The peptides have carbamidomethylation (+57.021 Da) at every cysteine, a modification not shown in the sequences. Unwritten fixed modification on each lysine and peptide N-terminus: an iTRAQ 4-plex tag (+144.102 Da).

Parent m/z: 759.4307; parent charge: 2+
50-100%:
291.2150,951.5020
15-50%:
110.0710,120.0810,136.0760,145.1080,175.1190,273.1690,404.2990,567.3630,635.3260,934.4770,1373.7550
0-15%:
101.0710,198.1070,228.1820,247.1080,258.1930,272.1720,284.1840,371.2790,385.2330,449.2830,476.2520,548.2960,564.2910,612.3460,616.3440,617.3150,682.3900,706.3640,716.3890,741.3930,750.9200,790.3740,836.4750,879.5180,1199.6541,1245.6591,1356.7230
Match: RTYSLADYLK, 90%
PTMs: only the fixed ones | Monoisotopic mass: 1516.8493 Da | Share of listed intensity explained: 60% | Backbone bonds with an ion: 4 of 9 | Organism: Mus musculus | Measured neutral mass: 1516.847 Da | Residues the ladder does not order: R1-A6
Labelled peaks: 136.0760 (imm Y), 145.1080 (whole tag), 291.2150 (y(1)), 385.2330 (b(2)-NH3), 404.2990 (y(2)), 476.2520 (b(7)^2), 548.2960 (b(3)-NH3), 567.3630 (y(3)), 635.3260 (b(4)-NH3), 682.3900 (y(4)), 750.9200 (prec-NH3^2), 836.4750 (b(6)), 934.4770 (b(7)-NH3), 951.5020 (b(7)), 1199.6541 (y(9)-H2O)

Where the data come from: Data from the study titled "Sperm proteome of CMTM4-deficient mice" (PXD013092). Sample source (organism): Mus musculus. The sample: material: sperm; itraq mix: Cmtm4 knockout and wild type. Proteolysis: trypsin. Acquired on Q Exactive.